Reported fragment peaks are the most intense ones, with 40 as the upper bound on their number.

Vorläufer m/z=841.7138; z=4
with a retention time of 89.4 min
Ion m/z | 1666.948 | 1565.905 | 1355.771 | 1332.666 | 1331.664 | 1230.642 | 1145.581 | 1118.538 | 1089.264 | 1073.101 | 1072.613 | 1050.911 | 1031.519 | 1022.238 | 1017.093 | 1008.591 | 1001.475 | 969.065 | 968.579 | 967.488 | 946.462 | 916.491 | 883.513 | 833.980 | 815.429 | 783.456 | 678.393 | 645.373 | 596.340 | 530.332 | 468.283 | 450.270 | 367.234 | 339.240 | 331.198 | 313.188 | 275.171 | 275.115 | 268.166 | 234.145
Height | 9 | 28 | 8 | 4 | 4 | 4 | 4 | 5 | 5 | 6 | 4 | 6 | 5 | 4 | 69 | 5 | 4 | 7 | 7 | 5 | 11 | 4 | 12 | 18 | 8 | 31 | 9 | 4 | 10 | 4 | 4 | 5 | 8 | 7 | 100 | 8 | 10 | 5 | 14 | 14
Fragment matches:
int. PGL	268.166
y3	275.171
int. KPS	313.188
int. PGLV	367.234
int. PGLVT	468.283
y13++	678.393
y15++	783.456
y8	815.429
y16++	833.980
y17++	883.513
y20++	1017.093
y21-H2O++	1072.613
y21-NH3++	1073.101
b12	1331.664
b12 isotope	1332.666
y13	1355.771
y15	1565.905
y16	1666.948
Peptide matches: {"AKPSKVNSDFQEPGLVTPLGTLLRPLNSEAGK": "fairly high"}
Chemical formula: C149H247N41O47 | Precursor error: +1.9 ppm | Matched intensity: 53% | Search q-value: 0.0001 | Protein match: Photosystem II reaction center protein H (psbH, P22666) | Organism: Chlamydomonas reinhardtii | Measured neutral mass: 3362.826 Da

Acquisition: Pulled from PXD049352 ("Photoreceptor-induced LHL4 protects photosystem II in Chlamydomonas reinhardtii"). The sample material stems from Chlamydomonas reinhardtii. Cleaved with trypsin. Instrument for these spectra: Orbitrap Exploris 480.